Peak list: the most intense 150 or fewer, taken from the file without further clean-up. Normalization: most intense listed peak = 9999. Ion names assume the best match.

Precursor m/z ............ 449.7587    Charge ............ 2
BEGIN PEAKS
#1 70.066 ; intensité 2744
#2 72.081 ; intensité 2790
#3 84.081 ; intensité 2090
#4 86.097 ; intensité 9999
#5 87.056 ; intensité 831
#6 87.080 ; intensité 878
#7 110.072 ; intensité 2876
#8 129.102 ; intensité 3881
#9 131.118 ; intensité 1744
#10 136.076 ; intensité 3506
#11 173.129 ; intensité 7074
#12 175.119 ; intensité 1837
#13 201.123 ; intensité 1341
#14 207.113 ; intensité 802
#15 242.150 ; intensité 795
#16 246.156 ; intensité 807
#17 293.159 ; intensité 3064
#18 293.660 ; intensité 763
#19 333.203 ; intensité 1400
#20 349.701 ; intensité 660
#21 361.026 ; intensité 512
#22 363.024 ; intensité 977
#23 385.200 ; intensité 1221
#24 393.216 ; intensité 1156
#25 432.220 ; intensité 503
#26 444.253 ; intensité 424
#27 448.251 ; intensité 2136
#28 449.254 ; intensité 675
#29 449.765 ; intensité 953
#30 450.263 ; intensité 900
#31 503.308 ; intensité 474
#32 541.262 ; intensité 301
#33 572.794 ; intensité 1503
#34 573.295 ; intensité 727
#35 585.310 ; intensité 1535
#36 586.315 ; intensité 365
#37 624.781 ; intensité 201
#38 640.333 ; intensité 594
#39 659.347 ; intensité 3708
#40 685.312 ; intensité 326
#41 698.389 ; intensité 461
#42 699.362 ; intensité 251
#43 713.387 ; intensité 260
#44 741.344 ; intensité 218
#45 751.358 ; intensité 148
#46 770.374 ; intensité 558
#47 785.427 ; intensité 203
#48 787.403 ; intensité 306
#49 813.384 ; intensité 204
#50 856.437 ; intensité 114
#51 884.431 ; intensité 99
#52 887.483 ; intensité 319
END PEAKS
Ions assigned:
175.119: y1
585.310: y5
293.159: y5++
698.389: y6
349.701: y6++
785.427: y7
393.216: y7++
201.123: b2
173.129: a2
86.097: L/I immonium
110.072: H immonium
293.660: y5++ iso1
586.315: y5 iso1
Assignment: LSLHATTR
Confidence: 90%
Mods: none
Elemental formula: C38H67N13O12
Intensity explained: 43%
Bond coverage: 4 of 7
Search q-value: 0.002
Source protein: F-box only protein 5 (Fbxo5, Q7TSG3)
Location: 283-290
Protein's organism: Mus musculus
Measured neutral mass: 897.503 Da

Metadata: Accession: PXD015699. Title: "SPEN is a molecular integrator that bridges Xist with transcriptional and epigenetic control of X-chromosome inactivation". Organism: Mus musculus. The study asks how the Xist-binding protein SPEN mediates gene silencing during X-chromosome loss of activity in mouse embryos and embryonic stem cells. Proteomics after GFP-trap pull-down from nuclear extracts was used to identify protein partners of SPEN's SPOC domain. Sample conditions: material: nuclear extract; extract: GFP-trap immunoprecipitate. Protein digestion was performed with trypsin. The mass spectrometer used was Q Exactive HF-X, with HCD as the fragmentation method.